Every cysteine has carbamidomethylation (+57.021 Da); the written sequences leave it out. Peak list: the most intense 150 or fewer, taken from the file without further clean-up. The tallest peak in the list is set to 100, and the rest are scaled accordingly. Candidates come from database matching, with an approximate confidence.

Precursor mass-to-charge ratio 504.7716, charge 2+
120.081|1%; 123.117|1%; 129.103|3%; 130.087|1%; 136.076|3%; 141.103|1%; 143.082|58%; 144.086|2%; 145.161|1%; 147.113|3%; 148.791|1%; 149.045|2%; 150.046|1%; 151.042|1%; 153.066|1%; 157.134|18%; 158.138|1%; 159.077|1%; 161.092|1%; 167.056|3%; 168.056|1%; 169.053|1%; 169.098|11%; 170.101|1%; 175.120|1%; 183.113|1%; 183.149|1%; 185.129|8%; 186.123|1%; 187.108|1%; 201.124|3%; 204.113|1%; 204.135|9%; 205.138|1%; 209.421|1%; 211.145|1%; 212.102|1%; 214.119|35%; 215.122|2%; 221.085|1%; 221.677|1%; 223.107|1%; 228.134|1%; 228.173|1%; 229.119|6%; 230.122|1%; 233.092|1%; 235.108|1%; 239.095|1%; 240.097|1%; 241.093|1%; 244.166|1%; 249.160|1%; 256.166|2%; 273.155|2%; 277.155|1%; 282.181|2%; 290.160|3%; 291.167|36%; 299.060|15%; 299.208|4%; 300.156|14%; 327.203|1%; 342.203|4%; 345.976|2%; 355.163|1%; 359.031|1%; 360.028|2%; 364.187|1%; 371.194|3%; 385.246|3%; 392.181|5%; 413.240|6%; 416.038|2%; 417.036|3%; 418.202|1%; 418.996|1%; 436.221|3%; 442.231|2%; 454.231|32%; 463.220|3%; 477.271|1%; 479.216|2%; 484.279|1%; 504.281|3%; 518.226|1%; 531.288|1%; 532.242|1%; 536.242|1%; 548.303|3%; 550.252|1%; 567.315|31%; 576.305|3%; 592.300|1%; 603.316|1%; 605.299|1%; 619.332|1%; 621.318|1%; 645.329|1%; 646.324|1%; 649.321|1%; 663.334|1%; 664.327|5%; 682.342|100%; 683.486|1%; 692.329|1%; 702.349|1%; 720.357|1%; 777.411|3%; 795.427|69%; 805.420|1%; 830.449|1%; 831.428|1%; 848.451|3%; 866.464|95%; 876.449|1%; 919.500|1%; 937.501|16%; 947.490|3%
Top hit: AAALDLYSGK [0.99]
Molecular formula: C45H73N11O15 | Calculated monoisotopic mass: 1007.5288 Da | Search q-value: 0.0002 | Source protein: Atlastin-like isoform X1 (LOC113501762, A0A7E5WDP5) | Protein positions: 379-388 | Species: Trichoplusia ni | Observed mass: 1007.529 Da | Order taken from the database: none
Fragment ions: y1 at 147.113 | y2 at 204.135 | y3 at 291.167 | y4 at 454.231 | y5 at 567.315 | y6 at 682.342 | y7 at 795.427 | y8 at 866.464 | y9 at 937.501 | b2 at 143.082 | b3 at 214.119 | b4 at 327.203 | b5 at 442.231 | y1-H2O at 129.103 | y1-NH3 at 130.087 | y2-NH3 at 187.108 | y3-H2O at 273.155 | y4-H2O at 436.221 | y6-H2O at 664.327 | y7-H2O at 777.411 | y8-H2O at 848.451 | a3 at 186.123 | a4 at 299.208 | internal-AL-CO at 157.134 | internal-AL at 185.129 | internal-LD-CO at 201.124 | internal-LD at 229.119 | internal-LY-CO at 249.160 | internal-AAL at 256.166 | internal-LY at 277.155 | internal-ALD at 300.156 | internal-LDL at 342.203 | internal-LYS at 364.187 | internal-AALD at 371.194 | internal-DLY at 392.181 | internal-ALDL at 413.240 | internal-DLYS at 479.216 | imm(Y) at 136.076 | b2 isotope at 144.086 | internal-AL-CO isotope at 158.138 | y2 isotope at 205.138 | b3 isotope at 215.122 | internal-LD isotope at 230.122

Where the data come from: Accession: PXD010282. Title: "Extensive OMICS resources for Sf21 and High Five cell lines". The study's record names Spodoptera frugiperda and Trichoplusia ni. Digestion protease: trypsin. The peak lists were processed by MaxQuant, which moves fragments of known charge to their 1+ m/z.